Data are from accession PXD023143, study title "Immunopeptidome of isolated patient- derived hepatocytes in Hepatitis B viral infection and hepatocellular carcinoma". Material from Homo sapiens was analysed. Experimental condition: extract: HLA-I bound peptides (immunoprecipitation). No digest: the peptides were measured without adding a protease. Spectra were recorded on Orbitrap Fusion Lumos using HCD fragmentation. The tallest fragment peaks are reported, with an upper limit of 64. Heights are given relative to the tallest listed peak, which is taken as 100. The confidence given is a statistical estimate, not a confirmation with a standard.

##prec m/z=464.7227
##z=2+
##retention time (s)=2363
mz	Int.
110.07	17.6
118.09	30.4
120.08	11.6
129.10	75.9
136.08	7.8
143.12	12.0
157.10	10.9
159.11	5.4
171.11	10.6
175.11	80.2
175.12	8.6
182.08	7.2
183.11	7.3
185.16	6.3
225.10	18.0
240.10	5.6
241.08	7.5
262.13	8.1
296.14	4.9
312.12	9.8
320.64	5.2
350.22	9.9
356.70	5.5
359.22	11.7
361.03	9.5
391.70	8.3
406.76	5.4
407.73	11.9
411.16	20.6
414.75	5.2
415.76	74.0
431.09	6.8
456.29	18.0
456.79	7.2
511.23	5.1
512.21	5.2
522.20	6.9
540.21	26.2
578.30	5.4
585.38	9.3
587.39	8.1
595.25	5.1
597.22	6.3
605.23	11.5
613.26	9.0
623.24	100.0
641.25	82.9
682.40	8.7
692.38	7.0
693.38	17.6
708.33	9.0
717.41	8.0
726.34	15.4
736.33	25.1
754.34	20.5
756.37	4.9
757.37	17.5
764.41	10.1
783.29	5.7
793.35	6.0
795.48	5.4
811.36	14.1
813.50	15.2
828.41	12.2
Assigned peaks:
  623.24 b6-H2O
  641.25 b6
  175.11 y2
  118.09 y1
  540.21 b5
  736.33 b7-H2O
  411.16 b4
  754.34 b7
  225.10 b2
  110.07 Imm-H
  726.34 a7
  811.36 b8
  143.12 int(IG-CO)
  157.10 y2-H2O
  171.11 int(IG)
  312.12 b6-H2O 2+
  613.26 a6
  522.20 b5-H2O
  793.35 b8-H2O
  512.21 a5
  296.14 b3
Call: HSADETIGV (0.99)
Elemental formula: C38H61N11O16 | Precursor mass error: +1.2 ppm | Explained intensity: 51% | Backbone bonds with an ion: 7 of 8 | From protein: E3 ubiquitin-protein ligase RNF213 (RNF213, Q63HN8) | Location: 4633-4641 | Neutral mass: 927.431 Da | Stretches of unproven order: H1-S2